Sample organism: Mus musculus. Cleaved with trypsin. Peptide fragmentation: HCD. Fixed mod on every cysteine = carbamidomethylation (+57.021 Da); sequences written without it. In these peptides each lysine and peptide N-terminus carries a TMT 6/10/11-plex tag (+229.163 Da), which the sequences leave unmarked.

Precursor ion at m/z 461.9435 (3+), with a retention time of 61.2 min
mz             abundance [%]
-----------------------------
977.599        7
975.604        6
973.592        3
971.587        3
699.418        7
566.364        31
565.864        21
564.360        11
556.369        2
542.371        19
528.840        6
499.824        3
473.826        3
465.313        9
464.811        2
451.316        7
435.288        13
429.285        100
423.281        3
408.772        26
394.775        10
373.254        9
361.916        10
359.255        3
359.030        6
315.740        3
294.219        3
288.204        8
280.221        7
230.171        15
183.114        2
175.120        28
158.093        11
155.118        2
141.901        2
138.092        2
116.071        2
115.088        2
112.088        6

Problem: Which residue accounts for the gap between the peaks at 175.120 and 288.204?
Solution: The residue mass of leucine or isoleucine (L/I) is 113.084, which matches the gap of 113.084.

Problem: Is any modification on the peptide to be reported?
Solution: Yes, as follows: phosphorylation on S6.

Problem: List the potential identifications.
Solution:
- KASAIS[Phospho]IR: 95%

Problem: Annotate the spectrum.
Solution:
m/z 112.088: imm(R-NH3)
m/z 158.093: y1-NH3
m/z 175.120: y1
m/z 230.171: tag ion
m/z 288.204: y2
m/z 294.219: b1++
m/z 373.254: b3++
m/z 408.772: b4++
m/z 429.285: prec-H3PO4+++
m/z 465.313: b5++
m/z 499.824: b6-H3PO4++
m/z 556.369: b7-H3PO4++
m/z 699.418: y7-H3PO4

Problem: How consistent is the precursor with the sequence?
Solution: The calculated value is m/z 461.9424, and the resulting error is +2.5 ppm.

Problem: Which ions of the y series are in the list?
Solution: y1 and y2.